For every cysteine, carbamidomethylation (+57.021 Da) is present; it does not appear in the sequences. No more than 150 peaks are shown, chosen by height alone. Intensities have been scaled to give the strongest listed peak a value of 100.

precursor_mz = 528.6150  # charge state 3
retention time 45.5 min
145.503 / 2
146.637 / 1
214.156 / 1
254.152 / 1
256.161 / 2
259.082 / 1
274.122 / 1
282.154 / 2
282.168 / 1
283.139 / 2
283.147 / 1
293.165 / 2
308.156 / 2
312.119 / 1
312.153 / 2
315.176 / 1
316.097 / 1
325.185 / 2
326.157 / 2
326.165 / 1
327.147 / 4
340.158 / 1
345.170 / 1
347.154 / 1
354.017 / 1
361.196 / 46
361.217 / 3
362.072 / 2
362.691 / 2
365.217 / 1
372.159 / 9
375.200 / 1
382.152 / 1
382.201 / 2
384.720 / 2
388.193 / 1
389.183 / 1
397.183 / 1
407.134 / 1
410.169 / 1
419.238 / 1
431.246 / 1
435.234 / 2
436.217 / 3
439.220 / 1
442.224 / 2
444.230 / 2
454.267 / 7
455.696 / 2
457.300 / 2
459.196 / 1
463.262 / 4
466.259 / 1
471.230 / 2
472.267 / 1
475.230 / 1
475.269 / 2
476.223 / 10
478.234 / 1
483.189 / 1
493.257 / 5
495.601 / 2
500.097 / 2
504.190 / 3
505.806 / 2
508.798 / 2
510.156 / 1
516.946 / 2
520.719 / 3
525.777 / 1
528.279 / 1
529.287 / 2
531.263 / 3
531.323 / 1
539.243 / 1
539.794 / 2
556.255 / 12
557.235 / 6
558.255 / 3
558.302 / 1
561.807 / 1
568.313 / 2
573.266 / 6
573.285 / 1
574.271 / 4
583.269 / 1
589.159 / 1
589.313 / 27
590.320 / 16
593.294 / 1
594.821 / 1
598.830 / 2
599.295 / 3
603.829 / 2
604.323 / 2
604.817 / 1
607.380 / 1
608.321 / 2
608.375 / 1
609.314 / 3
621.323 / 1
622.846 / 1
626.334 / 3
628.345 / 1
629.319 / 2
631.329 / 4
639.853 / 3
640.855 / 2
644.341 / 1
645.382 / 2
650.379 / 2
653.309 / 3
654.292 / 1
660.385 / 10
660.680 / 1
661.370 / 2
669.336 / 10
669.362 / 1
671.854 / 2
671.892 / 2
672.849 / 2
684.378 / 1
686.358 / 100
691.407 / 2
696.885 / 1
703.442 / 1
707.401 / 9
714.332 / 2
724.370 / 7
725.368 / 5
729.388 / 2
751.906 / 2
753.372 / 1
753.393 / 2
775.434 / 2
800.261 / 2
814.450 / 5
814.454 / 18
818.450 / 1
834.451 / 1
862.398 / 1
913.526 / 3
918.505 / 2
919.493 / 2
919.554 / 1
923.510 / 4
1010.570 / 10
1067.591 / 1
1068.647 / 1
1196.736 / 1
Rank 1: QLM(ox)QGPVKPLDWR
How sure: near certain, 99%
Chemical formula: C71H114N20O19S | Theoretical neutral mass: 1582.8290 Da | Precursor error: -3.7 ppm | Intensity explained: 53% | Order not shown by the fragments: Q1-L2, W12-R13
Fragment annotation: a2 (214.16), internal QGP (283.14), b3-CH4SO (325.19), y2 (361.20), b3-NH3 (372.16), b3 (389.18), internal KPLD (454.27), y3-NH3 (459.20), y3 (476.22), b5-H2O (556.26), b5-NH3 (557.24), y4 (589.31), y4 13C (590.32), y11-CH4SO++ (639.85), b6-H2O (653.31), b6-NH3 (654.29), y5-NH3 (669.34), y11++ (671.85), y5 (686.36), y6 (814.45), y7 (913.53), y8 (1010.57), y9 (1067.59)

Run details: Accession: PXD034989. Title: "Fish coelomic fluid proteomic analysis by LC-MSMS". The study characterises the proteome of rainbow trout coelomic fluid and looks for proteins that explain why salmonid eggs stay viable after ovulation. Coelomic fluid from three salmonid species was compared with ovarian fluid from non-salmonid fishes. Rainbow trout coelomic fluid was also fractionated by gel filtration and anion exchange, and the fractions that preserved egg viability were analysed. The protease here was trypsin. Recorded on timsTOF Pro.